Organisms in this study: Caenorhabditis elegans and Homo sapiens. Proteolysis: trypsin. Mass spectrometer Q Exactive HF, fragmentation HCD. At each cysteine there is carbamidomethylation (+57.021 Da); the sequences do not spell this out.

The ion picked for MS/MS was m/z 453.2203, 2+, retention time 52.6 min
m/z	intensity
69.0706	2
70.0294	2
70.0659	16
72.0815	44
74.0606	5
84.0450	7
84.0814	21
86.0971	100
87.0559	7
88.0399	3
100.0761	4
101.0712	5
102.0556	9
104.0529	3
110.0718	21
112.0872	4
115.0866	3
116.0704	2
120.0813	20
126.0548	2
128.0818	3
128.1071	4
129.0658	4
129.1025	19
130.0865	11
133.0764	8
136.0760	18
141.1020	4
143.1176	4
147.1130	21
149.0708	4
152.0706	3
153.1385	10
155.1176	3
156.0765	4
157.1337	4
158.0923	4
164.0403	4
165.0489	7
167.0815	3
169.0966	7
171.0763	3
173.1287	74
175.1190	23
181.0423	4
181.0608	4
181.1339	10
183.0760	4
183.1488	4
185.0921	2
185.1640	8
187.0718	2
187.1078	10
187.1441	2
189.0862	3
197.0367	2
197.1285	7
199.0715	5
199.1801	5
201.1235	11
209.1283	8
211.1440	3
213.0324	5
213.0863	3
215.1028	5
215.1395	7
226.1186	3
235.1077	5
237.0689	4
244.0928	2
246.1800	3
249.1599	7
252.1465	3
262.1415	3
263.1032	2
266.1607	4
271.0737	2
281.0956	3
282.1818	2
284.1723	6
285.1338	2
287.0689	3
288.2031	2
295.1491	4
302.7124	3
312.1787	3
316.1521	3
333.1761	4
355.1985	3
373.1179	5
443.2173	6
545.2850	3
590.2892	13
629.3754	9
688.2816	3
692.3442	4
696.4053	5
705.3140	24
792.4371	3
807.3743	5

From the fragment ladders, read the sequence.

The uncharged mass of the precursor at m/z 453.2203 (2+) is 904.426 Da.

Take water plus a proton (19.018) as the start and read the y series from the C-terminus:
y1 175.1190: +156.1012 = R
y2 312.1787: +137.0597 = H
y3 443.2173: +131.0386 = M
y4 590.2892: +147.0719 = F
y5 705.3140: +115.0248 = D
How far from the last y ion to MH+? 200.12 = possibly L/I + S, or T + V

The b series is read from the N-terminus and starts from a proton (1.007):
b2 201.1235: +200.1162 = possibly L/I + S, or T + V
b3 316.1521: +115.0286 = D

So far the sequence reads [200.1162]DFMHR, with masses in place of the unread parts.

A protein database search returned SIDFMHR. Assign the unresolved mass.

200.1162 Da is SI, whose residues add up to 200.116.
Its calculated mass is 904.423 Da, and the precursor gives 904.426.

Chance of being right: 0.95
Interpreted peaks:
- y(1), 175.1190
- y(2), 312.1787
- y(3), 443.2173
- y(4), 590.2892
- y(5), 705.3140
- b(2), 201.1235
- b(3), 316.1521
- y(1)-NH3, 158.0923
- y(2)-NH3, 295.1491
- y(5)-NH3, 688.2816
- a(2), 173.1287
- L/I immonium, 86.0971
- D immonium, 88.0399
- M immonium, 104.0529
- H immonium, 110.0718
- R-NH3 immonium, 112.0872
- F immonium, 120.0813